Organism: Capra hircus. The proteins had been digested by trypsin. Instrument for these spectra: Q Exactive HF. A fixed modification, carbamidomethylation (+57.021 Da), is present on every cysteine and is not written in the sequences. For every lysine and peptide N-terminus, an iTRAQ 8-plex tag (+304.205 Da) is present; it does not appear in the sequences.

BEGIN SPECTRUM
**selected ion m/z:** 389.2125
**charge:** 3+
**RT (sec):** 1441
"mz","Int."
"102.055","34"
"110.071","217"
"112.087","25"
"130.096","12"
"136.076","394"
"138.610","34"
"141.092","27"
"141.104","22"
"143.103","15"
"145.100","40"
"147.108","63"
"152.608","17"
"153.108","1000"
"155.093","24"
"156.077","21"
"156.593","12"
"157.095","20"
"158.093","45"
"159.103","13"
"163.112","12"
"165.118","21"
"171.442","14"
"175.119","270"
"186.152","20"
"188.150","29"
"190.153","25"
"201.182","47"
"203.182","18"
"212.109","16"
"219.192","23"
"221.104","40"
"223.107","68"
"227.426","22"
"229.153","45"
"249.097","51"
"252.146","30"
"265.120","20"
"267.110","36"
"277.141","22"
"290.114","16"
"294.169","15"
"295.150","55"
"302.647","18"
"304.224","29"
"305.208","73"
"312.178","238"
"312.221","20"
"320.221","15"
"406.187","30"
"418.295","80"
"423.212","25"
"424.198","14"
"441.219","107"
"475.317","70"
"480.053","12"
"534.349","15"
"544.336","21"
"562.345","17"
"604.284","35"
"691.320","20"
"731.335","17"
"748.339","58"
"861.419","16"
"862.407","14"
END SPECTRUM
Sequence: LGSYEHR, probability 99%
Mass error: -3.2 ppm | Explained intensity: 48% | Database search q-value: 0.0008
Marked peaks:
* 102.06 = Imm-E
* 110.07 = Imm-H
* 112.09 = Imm-R-NH3
* 136.08 = Imm-Y
* 156.59 = y2²⁺
* 158.09 = y1-NH3
* 175.12 = y1
* 212.11 = y3-H2O²⁺
* 249.10 = int(EH-H2O)
* 267.11 = int(EH)
* 294.17 = y2-H2O
* 295.15 = y2-NH3
* 302.65 = y4²⁺
* 312.18 = y2
* 418.30 = b1
* 423.21 = y3-H2O
* 424.20 = y3-NH3
* 441.22 = y3
* 475.32 = b2
* 534.35 = a3
* 544.34 = b3-H2O
* 562.35 = b3
* 604.28 = y4
* 691.32 = y5
* 748.34 = y6